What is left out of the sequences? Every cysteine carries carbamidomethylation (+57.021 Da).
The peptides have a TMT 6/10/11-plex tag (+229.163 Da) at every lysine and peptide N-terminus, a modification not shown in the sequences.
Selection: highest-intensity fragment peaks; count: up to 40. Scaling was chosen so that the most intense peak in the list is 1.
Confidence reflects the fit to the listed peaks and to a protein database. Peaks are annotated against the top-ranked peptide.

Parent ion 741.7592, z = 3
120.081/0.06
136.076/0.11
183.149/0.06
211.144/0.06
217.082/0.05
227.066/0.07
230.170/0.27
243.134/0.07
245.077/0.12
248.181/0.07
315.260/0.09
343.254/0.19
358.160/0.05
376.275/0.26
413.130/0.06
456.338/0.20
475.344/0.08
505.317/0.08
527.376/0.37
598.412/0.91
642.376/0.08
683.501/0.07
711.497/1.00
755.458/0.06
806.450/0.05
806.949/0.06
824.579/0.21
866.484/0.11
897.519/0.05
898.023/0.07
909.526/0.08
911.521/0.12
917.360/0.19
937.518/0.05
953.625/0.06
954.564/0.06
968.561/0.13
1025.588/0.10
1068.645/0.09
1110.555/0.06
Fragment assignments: 343.25 = b1 | 456.34 = b2 | 527.38 = b3 | 598.41 = b4 | 711.50 = b5 | 824.58 = b6 | 953.63 = b7 | 1068.65 = b8 | 806.45 = b14^2+ | 911.52 = b16^2+ | 315.26 = a1 | 683.50 = a5 | 183.15 = int(PL-CO) | 211.14 = int(PL) | 217.08 = int(ED-CO) | 227.07 = int(ED-H2O) | 243.13 = int(LE) | 245.08 = int(ED) | 358.16 = int(LED) | 230.17 = tag ion | 806.95 = b14^2+ iso1
ID: LLAALLEDEGGSGRPLLQAA [firm]
Formula: C95[13C]4H168N25[15N]O31 | Matched intensity: 70% | Cleavages seen: 10 of 19 | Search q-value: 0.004 | Protein match: Talin-1 (TLN1, Q9Y490)

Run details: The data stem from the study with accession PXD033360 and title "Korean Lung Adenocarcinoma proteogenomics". Organism: Homo sapiens. Sample conditions: material: lung tissue; clinical group: never-smoker lung adenocarcinoma without EGFR or ALK alteration; extract: tryptic peptides, high-pH reversed-phase fraction, global proteome; fraction: 23. Digestion: trypsin. MS instrument: Q Exactive | fragmentation: HCD.